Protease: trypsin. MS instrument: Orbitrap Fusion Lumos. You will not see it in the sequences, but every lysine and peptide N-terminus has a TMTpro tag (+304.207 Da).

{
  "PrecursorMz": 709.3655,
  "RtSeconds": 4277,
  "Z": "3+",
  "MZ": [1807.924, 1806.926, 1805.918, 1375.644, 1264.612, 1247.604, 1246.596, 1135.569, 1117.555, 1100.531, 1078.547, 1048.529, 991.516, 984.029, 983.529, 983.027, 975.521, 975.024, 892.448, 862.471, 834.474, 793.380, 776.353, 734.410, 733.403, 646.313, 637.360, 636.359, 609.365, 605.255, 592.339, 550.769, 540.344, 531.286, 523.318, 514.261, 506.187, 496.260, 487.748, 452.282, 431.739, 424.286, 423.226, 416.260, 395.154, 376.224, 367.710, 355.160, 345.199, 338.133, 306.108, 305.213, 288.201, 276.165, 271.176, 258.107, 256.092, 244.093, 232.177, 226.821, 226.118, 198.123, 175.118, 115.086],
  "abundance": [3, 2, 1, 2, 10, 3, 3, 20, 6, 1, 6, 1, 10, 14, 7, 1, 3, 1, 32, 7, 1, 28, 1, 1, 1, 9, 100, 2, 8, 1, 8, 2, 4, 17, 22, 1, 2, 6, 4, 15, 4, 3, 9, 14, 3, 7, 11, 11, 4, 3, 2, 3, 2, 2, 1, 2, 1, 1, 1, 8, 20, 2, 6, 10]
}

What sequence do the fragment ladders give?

Precursor m/z = 709.3655, charge = 3+, neutral mass = 2125.075 Da.

With water plus a proton (19.018) as the starting point, the y ladder from the C-terminus reads:
y1 175.118: +156.100 = R
y2 288.201: +113.083 = L/I
y3 416.260: +128.059 = Q
y4 531.286: +115.026 = D
y5 646.313: +115.027 = D
y6 793.380: +147.067 = F
y7 892.448: +99.068 = V
y ion 1078.547: +186.099 = a gap that could be W, or S + V
y ion 1264.612: +186.065 = a gap that could be W, or A + D, or E + G
Beyond the last y ion, up to the whole peptide (MH+): 861.47 = an unresolved gap

b series, N-terminal end first, starting from the mass of a proton (1.007):
b1 452.282: +451.275 = F with the terminal +304.21
b2 523.318: +71.036 = A
b3 637.360: +114.042 = N
b4 734.410: +97.050 = P
b5 862.471: +128.061 = Q
b6 991.516: +129.045 = E
b7 1048.529: +57.013 = G
b8 1135.569: +87.040 = S

Between the cleavages of b 1135.569 and y 892.448, by the precursor mass: 99.07 = V

The peptide that matches is FANPQEGSVVFDDQIR, with a calculated mass of 2125.076 Da. Caveat: nothing in these steps tells L from I.

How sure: very strong
Labelled peaks: 637.360: b3, 892.448: y7, 793.380: y6, 523.318: b2, 226.118: internal PQ, 1135.569: b8, 531.286: y4, 452.282: b1, 416.260: y3, 355.160: internal PQE, 1264.612: y11, 991.516: b6, 646.313: y5, 609.365: a3, 862.471: b5, 175.118: y1, 496.260: y8²⁺, 1078.547: y9, 1117.555: b8-H2O, 487.748: y8-NH3²⁺, 1247.604: y11-H2O iso1, 1246.596: y11-H2O, 424.286: a1, 305.213: cleaved tag, 506.187: internal FDDQ, 198.123: internal PQ-CO, 1375.644: y12-NH3, 288.201: y2, 258.107: internal QE, 244.093: internal DQ, 734.410: b4, 514.261: y4-NH3, 776.353: y6-NH3, 834.474: a5, 271.176: y2-NH3, 1048.529: b7